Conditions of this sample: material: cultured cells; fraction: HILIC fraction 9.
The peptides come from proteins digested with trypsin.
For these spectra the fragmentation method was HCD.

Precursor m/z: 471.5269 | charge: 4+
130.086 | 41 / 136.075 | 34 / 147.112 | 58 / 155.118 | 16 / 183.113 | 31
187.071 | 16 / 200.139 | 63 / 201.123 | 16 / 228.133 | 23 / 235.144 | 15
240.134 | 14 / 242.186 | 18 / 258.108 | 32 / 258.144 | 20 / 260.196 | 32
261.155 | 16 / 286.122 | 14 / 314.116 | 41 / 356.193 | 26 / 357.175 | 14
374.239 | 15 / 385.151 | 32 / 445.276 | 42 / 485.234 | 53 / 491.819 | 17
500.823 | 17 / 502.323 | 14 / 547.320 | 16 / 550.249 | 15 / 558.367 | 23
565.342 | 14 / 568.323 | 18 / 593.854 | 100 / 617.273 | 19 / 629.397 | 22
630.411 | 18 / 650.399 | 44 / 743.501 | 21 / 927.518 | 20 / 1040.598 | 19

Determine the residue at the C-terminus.
K = lysine.

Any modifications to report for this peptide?
No modifications to list.

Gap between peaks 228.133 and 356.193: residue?
They sit 128.060 apart, and that matches glutamine (Q) (residue mass 128.059).

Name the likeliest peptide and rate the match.
NLQEVLGEEKLKEILK
Confidence: 99%

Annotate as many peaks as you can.
593.854 [y10++]; 200.139 [a2+]; 147.112 [y1+]; 485.234 [b4+]; 650.399 [y11++]; 130.086 [y1-NH3+]; 260.196 [y2+]; 258.108 [internal QE]; 356.193 [b3+]; 228.133 [b2+]; 743.501 [y6+]; 258.144 [internal EK]; 630.411 [y5+]; 242.186 [y2-H2O+]; 491.819 [y8-H2O++]; 500.823 [y8++]; 187.071 [internal GE]; 240.134 [internal EK-H2O]; 357.175 [internal QEV]; 502.323 [y4+]; 565.342 [y9++]

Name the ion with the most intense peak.
That's y10++ at m/z 593.854, in other words the last 10 residues (GEEKLKEILK), charge 2+.

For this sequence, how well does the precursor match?
The calculated value is m/z 471.5267, and the resulting error is +0.5 ppm.